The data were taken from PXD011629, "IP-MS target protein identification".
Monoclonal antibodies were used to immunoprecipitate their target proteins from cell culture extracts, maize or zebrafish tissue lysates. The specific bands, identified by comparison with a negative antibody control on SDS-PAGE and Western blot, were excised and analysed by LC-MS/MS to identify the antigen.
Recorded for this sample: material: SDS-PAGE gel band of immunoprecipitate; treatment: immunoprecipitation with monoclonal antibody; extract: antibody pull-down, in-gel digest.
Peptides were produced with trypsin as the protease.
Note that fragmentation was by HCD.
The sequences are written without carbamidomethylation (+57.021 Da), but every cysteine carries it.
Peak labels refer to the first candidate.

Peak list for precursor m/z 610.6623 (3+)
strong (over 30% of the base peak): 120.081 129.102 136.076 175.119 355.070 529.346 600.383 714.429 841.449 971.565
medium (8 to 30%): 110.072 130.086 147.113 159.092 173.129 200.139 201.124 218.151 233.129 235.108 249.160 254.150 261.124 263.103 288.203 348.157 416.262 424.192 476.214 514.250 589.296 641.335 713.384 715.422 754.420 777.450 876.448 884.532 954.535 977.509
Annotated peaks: y1-H2O+ (129.102), y1-NH3+ (130.086), Imm-Y (136.076), y1+ (147.113), b2+ (200.139), y2-NH3+ (201.124), y2+ (218.151), SLM[+15.9949] internal (348.157), LM[+15.9949]Y internal (424.192), PDSTL internal (514.250), y5+ (641.335), b7+ (713.384), y6+ (754.420), y7-CH4SO+ (777.450), y7+ (841.449), b8+ (876.448), y8+ (954.535)
Candidates:
1. AKPDSTLYLSLM[+15.9949]YLAK: very strong, 99%
Elemental formula: C84H136N18O25S | Calculated monoisotopic mass: 1828.9645 Da | Precursor mass error: +0.3 ppm | Intensity explained: 42% | Organism: Homo sapiens | Precursor neutral mass: 1828.965 Da | Residues whose order the peaks leave open: A1-K2, P3-L7, M12-L14